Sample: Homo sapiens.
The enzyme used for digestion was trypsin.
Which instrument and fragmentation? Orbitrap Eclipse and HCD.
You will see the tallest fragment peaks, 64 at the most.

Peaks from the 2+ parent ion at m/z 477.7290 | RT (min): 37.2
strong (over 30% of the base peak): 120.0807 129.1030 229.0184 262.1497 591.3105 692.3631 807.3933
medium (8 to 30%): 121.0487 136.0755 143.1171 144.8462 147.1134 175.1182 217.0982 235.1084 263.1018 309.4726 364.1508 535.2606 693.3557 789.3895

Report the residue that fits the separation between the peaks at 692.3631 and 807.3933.
Observed difference: 115.0302. Matching residue: aspartate (D). Residue mass: 115.0269.

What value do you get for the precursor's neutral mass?
In daltons, 953.443, from (m/z − 1.00728) × 2.

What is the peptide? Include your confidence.
1. FDTLTDSR [0.99]

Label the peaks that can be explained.
120.0807: immonium F, 175.1182: y1, 235.1084: a2, 262.1497: y2, 263.1018: b2, 364.1508: b3, 591.3105: y5, 692.3631: y6, 789.3895: y7-18, 807.3933: y7